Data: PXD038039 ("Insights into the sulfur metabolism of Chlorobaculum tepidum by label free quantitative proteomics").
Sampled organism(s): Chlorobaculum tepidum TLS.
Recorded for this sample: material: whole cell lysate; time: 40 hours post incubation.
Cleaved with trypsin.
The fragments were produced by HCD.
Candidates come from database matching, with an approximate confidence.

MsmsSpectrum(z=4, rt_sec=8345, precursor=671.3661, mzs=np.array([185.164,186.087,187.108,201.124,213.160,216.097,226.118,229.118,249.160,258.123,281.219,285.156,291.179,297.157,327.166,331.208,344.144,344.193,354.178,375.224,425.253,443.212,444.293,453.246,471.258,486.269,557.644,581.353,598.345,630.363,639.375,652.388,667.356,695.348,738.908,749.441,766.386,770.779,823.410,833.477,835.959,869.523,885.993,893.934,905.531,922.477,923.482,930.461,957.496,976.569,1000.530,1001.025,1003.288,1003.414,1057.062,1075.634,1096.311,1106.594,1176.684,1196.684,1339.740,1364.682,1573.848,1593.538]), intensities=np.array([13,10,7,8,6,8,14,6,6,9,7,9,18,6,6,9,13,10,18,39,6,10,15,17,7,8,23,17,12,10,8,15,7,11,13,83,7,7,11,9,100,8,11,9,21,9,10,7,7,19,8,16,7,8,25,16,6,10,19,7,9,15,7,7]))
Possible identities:
- VGAGSVVLDDVPPHYTVAGVPAHIVGR (99%)
Modified residues: none
Formula: C121H192N34O35
Precursor mass error: +2.4 ppm
Matched intensity: 72%
Bonds covered: 17 of 26
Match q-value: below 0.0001
Protein match: Serine acetyltransferase (cysE, Q8KCI5)
Residues: 217-243
Order not shown by the fragments: V1-G4, S5-V6, D9-V11, G19-V20, V25-R27
Assigned peaks:
m/z 331.208: y3
m/z 444.293: y4
m/z 581.353: y5
m/z 291.179: y5 2+
m/z 652.388: y6
m/z 749.441: y7
m/z 375.224: y7 2+
m/z 905.531: y9
m/z 976.569: y10
m/z 1075.634: y11
m/z 1176.684: y12
m/z 1339.740: y13
m/z 738.908: y14 2+
m/z 1573.848: y15
m/z 835.959: y16 2+
m/z 557.644: y16 3+
m/z 1000.530: y19 2+
m/z 667.356: y19 3+
m/z 1057.062: y20 2+
m/z 1106.594: y21 2+
m/z 285.156: b4
m/z 471.258: b6
m/z 354.178: b5-H2O
m/z 453.246: b6-H2O
m/z 185.164: internal VL-CO
m/z 186.087: internal GAG
m/z 187.108: internal SV
m/z 201.124: internal TV
m/z 213.160: internal VL
m/z 216.097: internal AGS
m/z 229.118: internal LD
m/z 344.144: internal LDD
m/z 443.212: internal VLDD
m/z 695.348: internal PPHYTV
m/z 1001.025: y19 2+ isotope